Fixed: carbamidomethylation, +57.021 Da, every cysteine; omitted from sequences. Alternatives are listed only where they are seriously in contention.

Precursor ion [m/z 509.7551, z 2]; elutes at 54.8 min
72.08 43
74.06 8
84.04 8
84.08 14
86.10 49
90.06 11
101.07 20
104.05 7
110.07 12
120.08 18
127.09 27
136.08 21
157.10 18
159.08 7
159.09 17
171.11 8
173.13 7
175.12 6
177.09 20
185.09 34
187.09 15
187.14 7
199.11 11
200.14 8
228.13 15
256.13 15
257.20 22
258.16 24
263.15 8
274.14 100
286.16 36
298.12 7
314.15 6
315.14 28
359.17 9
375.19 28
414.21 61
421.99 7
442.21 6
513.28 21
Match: VWQVMTPSA, near certain
Precursor mass error: +0.3 ppm; Matched intensity: 70%; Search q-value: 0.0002; Organism: Candida albicans; Stretches of unproven order: V1-W2
Identified fragments:
72.08 → V immonium
74.06 → T immonium
84.04 → Q-NH3 immonium
90.06 → y(1)
101.07 → Q immonium
104.05 → M immonium
157.10 → internal PS-CO
159.08 → y(2)-H2O
159.09 → W immonium
171.11 → internal TP-CO
177.09 → y(2)
185.09 → internal PS
199.11 → internal TP
200.14 → internal QV-CO
228.13 → internal QV
256.13 → y(3)-H2O
258.16 → a(2)
274.14 → y(3)
286.16 → b(2)
315.14 → internal WQ
375.19 → y(4)
414.21 → b(3)
513.28 → b(4)

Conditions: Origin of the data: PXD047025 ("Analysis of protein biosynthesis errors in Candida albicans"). Derived from Candida albicans. Sample conditions: strain: T0; genotype: wild type; material: cells; medium: YPD; time: exponential phase (OD 1.0-1.5). Proteins were cut into peptides with trypsin. The peptides were measured on Q Exactive.